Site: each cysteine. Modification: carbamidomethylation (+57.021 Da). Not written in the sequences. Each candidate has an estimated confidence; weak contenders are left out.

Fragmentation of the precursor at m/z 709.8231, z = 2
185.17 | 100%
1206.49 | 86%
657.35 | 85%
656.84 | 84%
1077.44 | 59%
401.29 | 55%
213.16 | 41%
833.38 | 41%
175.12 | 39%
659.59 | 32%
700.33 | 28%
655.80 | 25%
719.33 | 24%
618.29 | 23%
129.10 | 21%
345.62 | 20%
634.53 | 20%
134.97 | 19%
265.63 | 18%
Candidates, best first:
  LVEDENTEDAQR | high, 99%
Modifications: none | Calculated monoisotopic mass: 1417.6321 Da | Error: -0.3 ppm | Backbone bonds with an ion: 5 of 11 | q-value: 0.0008 | Observed mass: 1417.632 Da | Residues whose order the peaks leave open: L1-V2, D4-N6, E8-Q11
Matched peaks:
| m/z | ion |
|---|---|
| 185.17 | a2 |
| 1206.49 | y10 |
| 1077.44 | y9 |
| 213.16 | b2 |
| 175.12 | y1 |
| 719.33 | y6 |
| 618.29 | y5 |

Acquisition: For digestion, trypsin was used. MS instrument: LTQ Orbitrap Elite | fragmentation: HCD.